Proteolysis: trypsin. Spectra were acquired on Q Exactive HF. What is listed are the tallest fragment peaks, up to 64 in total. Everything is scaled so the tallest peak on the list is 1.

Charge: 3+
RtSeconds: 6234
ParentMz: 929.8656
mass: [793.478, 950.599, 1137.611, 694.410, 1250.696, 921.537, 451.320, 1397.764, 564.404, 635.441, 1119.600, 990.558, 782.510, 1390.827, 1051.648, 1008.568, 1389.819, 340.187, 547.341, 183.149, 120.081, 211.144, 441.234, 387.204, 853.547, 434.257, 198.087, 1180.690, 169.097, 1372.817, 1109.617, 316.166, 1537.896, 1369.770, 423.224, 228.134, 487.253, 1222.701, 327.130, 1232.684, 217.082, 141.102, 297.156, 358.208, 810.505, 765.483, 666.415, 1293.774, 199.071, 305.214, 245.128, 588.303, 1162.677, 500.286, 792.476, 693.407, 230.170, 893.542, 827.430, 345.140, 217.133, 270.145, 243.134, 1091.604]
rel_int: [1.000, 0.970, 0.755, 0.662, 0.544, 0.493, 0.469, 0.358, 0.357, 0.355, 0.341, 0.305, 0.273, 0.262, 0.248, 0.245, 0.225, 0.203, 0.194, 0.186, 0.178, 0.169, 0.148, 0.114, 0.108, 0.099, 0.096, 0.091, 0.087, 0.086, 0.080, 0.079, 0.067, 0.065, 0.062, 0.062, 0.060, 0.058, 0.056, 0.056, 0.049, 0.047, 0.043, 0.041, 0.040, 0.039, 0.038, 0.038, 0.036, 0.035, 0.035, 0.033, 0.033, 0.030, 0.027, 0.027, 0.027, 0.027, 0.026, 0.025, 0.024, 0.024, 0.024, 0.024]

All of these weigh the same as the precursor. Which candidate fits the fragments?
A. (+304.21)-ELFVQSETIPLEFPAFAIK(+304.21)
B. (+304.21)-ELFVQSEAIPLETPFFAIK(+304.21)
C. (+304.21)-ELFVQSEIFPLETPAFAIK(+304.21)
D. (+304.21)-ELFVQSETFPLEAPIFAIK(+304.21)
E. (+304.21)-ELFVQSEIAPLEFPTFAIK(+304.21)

The answer is C, (+304.21)-ELFVQSEIFPLETPAFAIK(+304.21). Ion matches (b and y): 13 for A, 11 for B, 20 for C, 11 for D and 13 for E.

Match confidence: 0.99
Marked peaks: 120.081 imm(F); 141.102 PA-CO internal; 169.097 PA internal; 183.149 PL-CO internal; 199.071 SE-H2O internal; 211.144 PL internal; 217.082 SE internal; 217.133 FP-CO internal; 228.134 VQ internal; 243.134 EI internal; 245.128 FP internal; 270.145 TPA internal; 305.214 whole tag; 316.166 PAF internal; 327.130 QSE-H2O internal; 340.187 PLE internal; 345.140 QSE internal; 387.204 PAFA internal; 434.257 b1; 441.234 PLET internal; 451.320 y1; 487.253 EIFP internal; 500.286 PAFAI internal; 547.341 b2; 564.404 y2; 635.441 y3; 666.415 a3; 694.410 b3; 765.483 y4-NH3; 782.510 y4; 793.478 b4; 853.547 y5; 893.542 a5; 921.537 b5; 950.599 y6; 990.558 b6-H2O; 1008.568 b6; 1051.648 y7; 1109.617 a7; 1119.600 b7-H2O; 1137.611 b7; 1162.677 y8-H2O; 1180.690 y8; 1222.701 a8; 1232.684 b8-H2O; 1250.696 b8; 1293.774 y9; 1369.770 a9; 1372.817 y10-H2O; 1390.827 y10; 1397.764 b9; 1537.896 y11